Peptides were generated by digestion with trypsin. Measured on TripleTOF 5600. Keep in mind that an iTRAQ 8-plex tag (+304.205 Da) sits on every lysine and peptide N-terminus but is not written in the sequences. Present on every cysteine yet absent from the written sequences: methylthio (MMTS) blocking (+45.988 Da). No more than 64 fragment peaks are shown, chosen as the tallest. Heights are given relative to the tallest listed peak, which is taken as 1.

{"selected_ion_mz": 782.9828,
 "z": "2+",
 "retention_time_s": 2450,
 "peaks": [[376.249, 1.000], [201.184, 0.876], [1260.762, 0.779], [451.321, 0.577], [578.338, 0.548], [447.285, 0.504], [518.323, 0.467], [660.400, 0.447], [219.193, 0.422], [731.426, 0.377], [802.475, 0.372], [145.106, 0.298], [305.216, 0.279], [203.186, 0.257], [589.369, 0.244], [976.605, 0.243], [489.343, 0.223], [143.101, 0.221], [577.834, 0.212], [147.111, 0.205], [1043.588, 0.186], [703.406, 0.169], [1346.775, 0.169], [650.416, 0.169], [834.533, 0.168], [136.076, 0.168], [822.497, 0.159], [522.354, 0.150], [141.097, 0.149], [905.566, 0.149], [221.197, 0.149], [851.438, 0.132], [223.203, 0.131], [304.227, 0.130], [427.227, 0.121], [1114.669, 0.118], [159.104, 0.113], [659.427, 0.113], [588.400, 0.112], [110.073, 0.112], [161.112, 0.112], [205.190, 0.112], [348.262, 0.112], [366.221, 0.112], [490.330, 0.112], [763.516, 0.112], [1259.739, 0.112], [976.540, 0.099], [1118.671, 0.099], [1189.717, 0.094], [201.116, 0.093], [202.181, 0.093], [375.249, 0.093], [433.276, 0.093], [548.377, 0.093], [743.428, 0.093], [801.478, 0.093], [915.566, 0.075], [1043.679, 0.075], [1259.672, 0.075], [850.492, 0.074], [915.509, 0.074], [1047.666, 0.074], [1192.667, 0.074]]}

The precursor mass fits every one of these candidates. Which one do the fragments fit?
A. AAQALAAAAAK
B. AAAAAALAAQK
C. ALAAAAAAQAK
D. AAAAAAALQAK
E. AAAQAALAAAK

Candidate D.

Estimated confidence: almost certain, 99%
Peaks accounted for: 376.25 b1, 451.32 y1, 447.29 b2, 518.32 b3, 660.40 b5, 731.43 b6, 802.48 b7, 589.37 b4, 976.61 y7, 650.42 y3, 834.53 y5, 522.35 y2, 905.57 y6, 1114.67 b10, 490.33 a3, 1118.67 y9, 1189.72 y10, 915.57 b8, 1047.67 y8